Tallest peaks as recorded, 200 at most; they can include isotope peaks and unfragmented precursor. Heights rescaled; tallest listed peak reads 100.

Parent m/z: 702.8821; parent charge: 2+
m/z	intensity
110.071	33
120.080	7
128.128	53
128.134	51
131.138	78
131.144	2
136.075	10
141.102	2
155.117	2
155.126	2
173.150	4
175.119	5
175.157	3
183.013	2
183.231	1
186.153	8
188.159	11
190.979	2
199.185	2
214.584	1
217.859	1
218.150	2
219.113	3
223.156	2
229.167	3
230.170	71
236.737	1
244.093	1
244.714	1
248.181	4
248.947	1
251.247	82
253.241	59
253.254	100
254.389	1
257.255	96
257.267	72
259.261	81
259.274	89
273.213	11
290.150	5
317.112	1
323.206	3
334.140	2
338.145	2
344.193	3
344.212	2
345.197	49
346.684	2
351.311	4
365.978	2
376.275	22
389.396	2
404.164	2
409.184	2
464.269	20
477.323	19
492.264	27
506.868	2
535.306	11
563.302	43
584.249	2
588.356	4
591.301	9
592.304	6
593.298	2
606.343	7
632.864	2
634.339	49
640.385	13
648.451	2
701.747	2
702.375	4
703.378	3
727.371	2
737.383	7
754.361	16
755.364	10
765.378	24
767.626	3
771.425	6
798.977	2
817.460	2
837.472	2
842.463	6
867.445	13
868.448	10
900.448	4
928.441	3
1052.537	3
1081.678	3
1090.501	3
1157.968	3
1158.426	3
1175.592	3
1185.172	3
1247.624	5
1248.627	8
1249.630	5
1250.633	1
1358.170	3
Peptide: [TMT6plex]-DFAAMYTK[TMT6plex] (0.99)
Formula: C59[13C]8H103N11[15N]2O17S | Calculated monoisotopic mass: 1403.7525 Da | Precursor mass error: -2.0 ppm | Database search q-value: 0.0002 | Observed mass: 1403.750 Da | Order not fixed by the main ion series: none
What each peak is:
120.080 immonium F
128.128 tag reporter
128.134 tag reporter
131.138 tag reporter
131.144 tag reporter
136.075 immonium Y
230.170 tag ion
290.150 FAA internal
345.197 b1
376.275 y1
464.269 a2
477.323 y2
492.264 b2
535.306 a3
563.302 b3
606.343 a4
634.339 b4
640.385 y3
737.383 a5
765.378 b5
771.425 y4
842.463 y5
900.448 a6
928.441 b6

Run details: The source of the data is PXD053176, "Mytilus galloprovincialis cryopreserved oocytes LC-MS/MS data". Sample from Mytilus galloprovincialis. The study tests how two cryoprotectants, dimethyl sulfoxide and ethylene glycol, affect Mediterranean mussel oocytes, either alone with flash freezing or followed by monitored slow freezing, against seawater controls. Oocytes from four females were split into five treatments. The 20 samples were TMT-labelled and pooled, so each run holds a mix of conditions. Protein cleavage by trypsin. Instrument: LTQ Orbitrap Elite.